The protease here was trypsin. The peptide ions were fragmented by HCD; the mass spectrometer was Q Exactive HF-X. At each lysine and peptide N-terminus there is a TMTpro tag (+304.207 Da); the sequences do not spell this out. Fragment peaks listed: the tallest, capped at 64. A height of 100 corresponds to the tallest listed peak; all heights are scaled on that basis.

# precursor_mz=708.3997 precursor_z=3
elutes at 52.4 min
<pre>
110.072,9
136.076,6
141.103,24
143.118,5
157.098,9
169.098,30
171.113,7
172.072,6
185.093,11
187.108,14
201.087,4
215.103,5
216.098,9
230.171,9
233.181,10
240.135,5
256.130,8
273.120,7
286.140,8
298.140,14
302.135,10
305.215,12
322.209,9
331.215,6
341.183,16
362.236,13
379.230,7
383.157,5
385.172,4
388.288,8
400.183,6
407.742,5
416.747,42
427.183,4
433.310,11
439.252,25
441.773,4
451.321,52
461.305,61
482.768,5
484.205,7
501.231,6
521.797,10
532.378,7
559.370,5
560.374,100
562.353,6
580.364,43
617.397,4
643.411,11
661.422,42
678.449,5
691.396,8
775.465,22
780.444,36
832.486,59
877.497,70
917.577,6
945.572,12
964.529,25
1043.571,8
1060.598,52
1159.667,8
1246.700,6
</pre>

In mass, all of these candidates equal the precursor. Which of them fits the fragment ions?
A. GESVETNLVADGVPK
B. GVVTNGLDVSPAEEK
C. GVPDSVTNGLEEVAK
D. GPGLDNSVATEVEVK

Answer: B, GVVTNGLDVSPAEEK. Matched b and y ions: 2 for A, 17 for B, 3 for C and 2 for D.

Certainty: 99%
Matched peaks:
- y1, 451.321
- y2, 580.364
- y4, 780.444
- y5, 877.497
- y5++, 439.252
- y6, 964.529
- y6++, 482.768
- b1, 362.236
- b2, 461.305
- b3, 560.374
- b4, 661.422
- b5, 775.465
- b6, 832.486
- b7, 945.572
- b8, 1060.598
- b9, 1159.667
- b10, 1246.700
- y2-H2O, 562.353
- y3-H2O, 691.396
- b4-H2O, 643.411
- b8-NH3, 1043.571
- a2, 433.310
- a3, 532.378
- a7, 917.577
- int(PA-CO), 141.103
- int(GL-CO), 143.118
- int(SP-CO), 157.098
- int(PA), 169.098
- int(GL), 171.113
- int(NG), 172.072
- int(SP), 185.093
- int(VS), 187.108
- int(AE), 201.087
- int(DV), 215.103
- int(TN), 216.098
- int(SPA), 256.130
- int(TNG), 273.120
- int(GLD), 286.140
- int(PAE), 298.140
- int(DVS), 302.135
- int(SPAE), 385.172
- int(NGLD), 400.183
- int(PAEE), 427.183
- intact tag, 305.215